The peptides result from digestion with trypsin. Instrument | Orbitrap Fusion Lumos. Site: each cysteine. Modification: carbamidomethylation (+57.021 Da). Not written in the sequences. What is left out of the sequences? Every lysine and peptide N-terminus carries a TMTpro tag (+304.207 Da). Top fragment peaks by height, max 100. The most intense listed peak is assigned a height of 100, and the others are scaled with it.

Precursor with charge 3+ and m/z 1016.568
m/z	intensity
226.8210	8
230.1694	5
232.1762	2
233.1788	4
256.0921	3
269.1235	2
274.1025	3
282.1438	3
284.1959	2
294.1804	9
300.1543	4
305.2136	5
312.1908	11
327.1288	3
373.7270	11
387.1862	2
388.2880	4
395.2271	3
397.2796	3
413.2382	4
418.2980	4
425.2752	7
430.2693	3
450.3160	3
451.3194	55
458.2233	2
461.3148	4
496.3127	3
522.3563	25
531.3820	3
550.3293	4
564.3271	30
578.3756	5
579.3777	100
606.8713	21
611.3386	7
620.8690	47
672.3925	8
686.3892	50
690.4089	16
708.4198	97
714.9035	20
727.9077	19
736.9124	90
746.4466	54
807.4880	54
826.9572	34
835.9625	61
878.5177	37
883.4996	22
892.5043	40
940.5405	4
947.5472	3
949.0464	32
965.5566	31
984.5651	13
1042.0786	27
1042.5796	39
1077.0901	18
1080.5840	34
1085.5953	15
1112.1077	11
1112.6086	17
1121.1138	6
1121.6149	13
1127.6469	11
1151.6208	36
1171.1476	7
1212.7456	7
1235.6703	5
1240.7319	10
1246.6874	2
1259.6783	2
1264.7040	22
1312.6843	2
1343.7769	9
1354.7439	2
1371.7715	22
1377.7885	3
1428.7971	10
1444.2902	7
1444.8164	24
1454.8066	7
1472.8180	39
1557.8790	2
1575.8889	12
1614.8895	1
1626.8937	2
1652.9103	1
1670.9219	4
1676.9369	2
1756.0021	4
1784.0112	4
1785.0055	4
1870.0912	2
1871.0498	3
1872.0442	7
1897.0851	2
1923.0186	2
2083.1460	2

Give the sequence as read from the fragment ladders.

The neutral mass is 3046.682 Da for the 3+ precursor at m/z 1016.568.

y ions read from the C-terminal end; the starting point is water plus a proton (19.018):
y1 451.3194: +432.3016 = K(+304.21)
y2 522.3563: +71.0369 = A
y3 579.3777: +57.0214 = G
y4 708.4198: +129.0421 = E
y5 807.4880: +99.0682 = V
y6 878.5177: +71.0297 = A
y7 965.5566: +87.0389 = S
y8 1080.5840: +115.0274 = D
y9 1151.6208: +71.0368 = A
y10 1264.7040: +113.0832 = L/I
y11 1377.7885: +113.0845 = L/I
y13 1575.8889: +198.1004 = a gap that fits P + T (order open)
y14 1676.9369: +101.0480 = T
Gap from the last y ion to MH+: 1370.75 = a gap of unknown composition

b ladder (N-terminus first), start = proton (1.007):
b1 461.3148: +460.3075 = R with the terminal +304.21
b? 746.4466: +285.1318 = a gap that fits E + R, or V + W (order open)
b? 1127.6469: +381.2003 = a gap of unknown composition
b? 1240.7319: +113.0850 = L/I
b? 1371.7715: +131.0396 = M
b? 1472.8180: +101.0465 = T
b? 1670.9219: +198.1039 = a gap that fits P + T (order open)
b? 1784.0112: +113.0893 = L/I
b? 1897.0851: +113.0739 = L/I
b? 2083.1460: +186.0609 = a gap that fits W, or A + D, or E + G (order open)

So far the sequence reads R[gap 285.1318][gap 381.2003]LMT[gap 198.1039]LLADSAVEGAK, with masses in place of the unread parts. I and L are not distinguished.

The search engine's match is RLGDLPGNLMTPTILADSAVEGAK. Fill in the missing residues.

LGD weighs 285.132, for the gap of 285.1318.
LPGN weighs 381.201, for the gap of 381.2003.
PT weighs 198.100, for the gap of 198.1039.
Calculated mass 3046.698 Da; observed 3046.682 Da.

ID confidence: near certain
Peak assignments: y3 579.3777; y4 708.4198; b11 2+ 736.9124; b13 2+ 835.9625; y1 451.3194; b4 746.4466; y5 807.4880; b10 2+ 686.3892; b9 2+ 620.8690; b14 2+ 892.5043; b11 1472.8180; b17 2+ iso1 1042.5796; y6 878.5177; y9 1151.6208; b13-H2O 2+ 826.9572; y8 1080.5840; b15 2+ 949.0464; y7 965.5566; b8 2+ 564.3271; b17 2+ 1042.0786; y2 522.3563; a11 1444.8164; y10 1264.7040; b10 1371.7715; b14-H2O 2+ 883.4996; b11-H2O 2+ 727.9077; b18-NH3 2+ 1077.0901; b19-NH3 2+ 1112.6086; y4-H2O 690.4089; b18 2+ 1085.5953; b19 2+ iso1 1121.6149; b16 2+ 984.5651; y13 1575.8889; int PTI 312.1908; b8 1127.6469; b4 2+ 373.7270; b19-H2O 2+ 1112.1077; b9 1240.7319; a10 1343.7769; int PTI-H2O 294.1804; int PTILAD 611.3386; int PTIL 425.2752; b11-H2O 1454.8066; b19 2+ 1121.1138; intact tag 305.2136; b13 1670.9219; b1 461.3148; b15-NH3 2+ 940.5405; b14 iso1 1785.0055; int TPTI 413.2382; int TPT 300.1543; a14 1756.0021; b14 1784.0112; y11 1377.7885; int PTILA 496.3127; b5 2+ 430.2693; int TPT-H2O 282.1438; int ADS-H2O 256.0921; y7-H2O 947.5472; int ADS 274.1025; int LADS 387.1862; y14 1676.9369; b15 1897.0851; y10-H2O 1246.6874; b17 2083.1460; int PGN 269.1235; y13-H2O 1557.8790; b10-NH3 1354.7439; b13-H2O 1652.9103